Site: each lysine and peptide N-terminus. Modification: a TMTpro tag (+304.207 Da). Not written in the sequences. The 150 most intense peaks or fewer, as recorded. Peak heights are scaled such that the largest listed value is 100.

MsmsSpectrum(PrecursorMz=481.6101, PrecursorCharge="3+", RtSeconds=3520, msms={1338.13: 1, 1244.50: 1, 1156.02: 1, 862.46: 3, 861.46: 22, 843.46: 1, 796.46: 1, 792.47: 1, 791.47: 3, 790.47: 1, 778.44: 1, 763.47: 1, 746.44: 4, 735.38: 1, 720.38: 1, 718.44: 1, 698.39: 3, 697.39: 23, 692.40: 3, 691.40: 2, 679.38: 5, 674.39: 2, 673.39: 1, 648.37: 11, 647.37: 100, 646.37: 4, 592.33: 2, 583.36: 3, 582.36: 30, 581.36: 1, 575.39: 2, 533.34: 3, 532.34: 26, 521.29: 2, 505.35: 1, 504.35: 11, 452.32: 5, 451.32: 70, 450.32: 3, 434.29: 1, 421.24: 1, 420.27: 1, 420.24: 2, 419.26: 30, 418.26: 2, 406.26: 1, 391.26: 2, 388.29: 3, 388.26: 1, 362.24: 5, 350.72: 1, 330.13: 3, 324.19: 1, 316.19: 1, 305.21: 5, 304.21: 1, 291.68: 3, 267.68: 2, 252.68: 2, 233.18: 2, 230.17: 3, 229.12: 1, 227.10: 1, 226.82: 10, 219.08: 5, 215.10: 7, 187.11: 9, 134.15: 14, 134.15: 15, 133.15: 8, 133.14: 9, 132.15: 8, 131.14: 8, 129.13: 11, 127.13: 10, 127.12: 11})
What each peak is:
- 451.32: y1
- 582.36: y2
- 291.68: y2^2+
- 697.39: y3
- 796.46: y4
- 362.24: b1
- 419.26: b2
- 532.34: b3
- 647.37: b4
- 746.44: b5
- 861.46: b6
- 434.29: y1-17
- 679.38: y3-18
- 778.44: y4-18
- 843.46: b6-18
- 391.26: a2
- 504.35: a3
- 718.44: a5
- 187.11: internal DV-28
- 215.10: internal DV
- 229.12: internal ID
- 330.13: internal DVD
- 305.21: whole tag
- 127.12: reporter
- 127.13: reporter
- 129.13: reporter
- 131.14: reporter
- 132.15: reporter
- 133.14: reporter
- 133.15: reporter
- 134.15: reporter
- 134.15: reporter
- 452.32: y1 M+1
- 505.35: a3 M+1
- 533.34: b3 M+1
- 583.36: y2 M+1
- 648.37: b4 M+1
- 698.39: y3 M+1
- 862.46: b6 M+1
Suggested sequence: GGIDVDMK
Confidence in the match: secure
Modifications: only the fixed ones
Molecular formula: C50[13C]14H109N11[15N]4O19S
Theoretical neutral mass: 1441.8096 Da
Share of listed intensity explained: 88%
Backbone bonds with an ion: 7 of 7
Species: Bdellovibrio bacteriovorus
Order not fixed by the main ion series: none

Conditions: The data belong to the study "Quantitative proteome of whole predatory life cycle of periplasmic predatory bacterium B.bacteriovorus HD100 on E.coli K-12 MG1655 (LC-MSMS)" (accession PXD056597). The sample analysed here came from Bdellovibrio bacteriovorus HD100. Conditions of this sample: strain: HD100 and K-12 MG1655; material: cell pellet; genotype: wild type; medium: Ca/HEPES buffer. Proteolysis: trypsin. Which instrument? Orbitrap Fusion Lumos.